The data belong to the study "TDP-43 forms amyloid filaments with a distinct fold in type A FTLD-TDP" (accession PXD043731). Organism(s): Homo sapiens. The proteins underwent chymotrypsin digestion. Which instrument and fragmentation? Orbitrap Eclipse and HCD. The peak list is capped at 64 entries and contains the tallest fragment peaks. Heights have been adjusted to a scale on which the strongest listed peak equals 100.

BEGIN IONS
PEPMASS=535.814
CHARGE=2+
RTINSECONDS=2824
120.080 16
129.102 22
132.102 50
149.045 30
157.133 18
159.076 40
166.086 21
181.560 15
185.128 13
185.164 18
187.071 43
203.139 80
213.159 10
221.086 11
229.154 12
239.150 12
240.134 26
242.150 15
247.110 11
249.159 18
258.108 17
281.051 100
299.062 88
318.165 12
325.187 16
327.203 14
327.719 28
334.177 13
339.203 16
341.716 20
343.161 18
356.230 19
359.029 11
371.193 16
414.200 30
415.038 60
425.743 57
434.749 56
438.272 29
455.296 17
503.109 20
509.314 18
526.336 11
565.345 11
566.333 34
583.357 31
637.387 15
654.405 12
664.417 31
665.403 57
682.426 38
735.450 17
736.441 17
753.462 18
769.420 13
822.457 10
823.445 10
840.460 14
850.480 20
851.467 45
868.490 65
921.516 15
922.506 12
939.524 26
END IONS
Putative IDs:
* QKVVAGVAN(deam)AL [0.99]
Modified residues: deamidation on N9 | Molecular formula: C47H83N13O15 | Intensity explained: 61% | Bonds covered: 8 of 10
Labelled peaks: {"y1 +L": 132.102, "y2 +A": 203.139, "y3 +N(deam)": 318.165, "b3 +QKV": 356.230, "b4 +V": 455.296, "b5 +A": 526.336, "b6 +G": 583.357, "b7 +V": 682.426, "b7^2": 341.716, "b8 +A": 753.462, "b9 +N(deam)": 868.490, "b9^2": 434.749, "b10 +A": 939.524, "y2-H2O": 185.128, "y4-H2O": 371.193, "b2-H2O": 239.150, "b2-NH3": 240.134, "b3-NH3": 339.203, "b4-NH3": 438.272, "b5-NH3": 509.314, "b6-H2O": 565.345, "b6-NH3": 566.333, "b7-H2O": 664.417, "b7-NH3": 665.403, "b8-H2O": 735.450, "b8-NH3": 736.441, "b9-H2O": 850.480, "b9-NH3": 851.467, "b9-H2O^2": 425.743, "b10-H2O": 921.516, "b10-NH3": 922.506, "AN(deam)-CO internal": 159.076, "AN(deam) internal": 187.071, "AN(deam)A internal": 258.108, "VVAG internal": 327.203, "GVAN(deam) internal": 343.161}